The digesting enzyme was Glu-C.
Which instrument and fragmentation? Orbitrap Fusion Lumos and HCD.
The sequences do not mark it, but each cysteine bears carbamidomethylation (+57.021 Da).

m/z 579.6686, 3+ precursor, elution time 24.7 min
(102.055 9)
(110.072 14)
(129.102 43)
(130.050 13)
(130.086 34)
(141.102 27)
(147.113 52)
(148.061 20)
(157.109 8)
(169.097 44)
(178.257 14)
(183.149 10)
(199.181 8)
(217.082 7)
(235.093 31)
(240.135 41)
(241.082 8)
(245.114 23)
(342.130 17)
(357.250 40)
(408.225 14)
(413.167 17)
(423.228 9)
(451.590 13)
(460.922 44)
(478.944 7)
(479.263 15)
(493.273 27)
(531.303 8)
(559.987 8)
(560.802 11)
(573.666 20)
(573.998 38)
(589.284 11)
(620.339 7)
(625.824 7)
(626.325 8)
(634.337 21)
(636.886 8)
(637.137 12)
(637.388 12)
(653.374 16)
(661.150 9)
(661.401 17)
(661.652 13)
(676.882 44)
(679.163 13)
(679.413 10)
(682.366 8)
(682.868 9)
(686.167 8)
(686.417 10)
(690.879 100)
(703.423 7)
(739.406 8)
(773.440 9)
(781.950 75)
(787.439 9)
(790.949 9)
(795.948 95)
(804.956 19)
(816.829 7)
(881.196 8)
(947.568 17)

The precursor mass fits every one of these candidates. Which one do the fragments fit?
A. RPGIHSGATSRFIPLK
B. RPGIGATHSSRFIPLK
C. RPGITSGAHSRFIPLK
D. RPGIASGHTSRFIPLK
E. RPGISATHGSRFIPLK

Answer: B, RPGIGATHSSRFIPLK.

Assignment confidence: 99%
Fragment ions: 147.113 is y1 | 357.250 is y3 | 947.568 is y8 | 790.949 is y15 2+ | 653.374 is b7 | 560.802 is b11 2+ | 634.337 is b12 2+ | 690.879 is b13 2+ | 739.406 is b14 2+ | 795.948 is b15 2+ | 129.102 is y1-H2O | 130.086 is y1-NH3 | 781.950 is y15-H2O 2+ | 625.824 is b12-NH3 2+ | 682.366 is b13-NH3 2+ | 787.439 is b15-NH3 2+ | 573.666 is p-H2O 3+ | 573.998 is p-NH3 3+ | 110.072 is imm H | 626.325 is b12-NH3 2+ isotope | 682.868 is b13-NH3 2+ isotope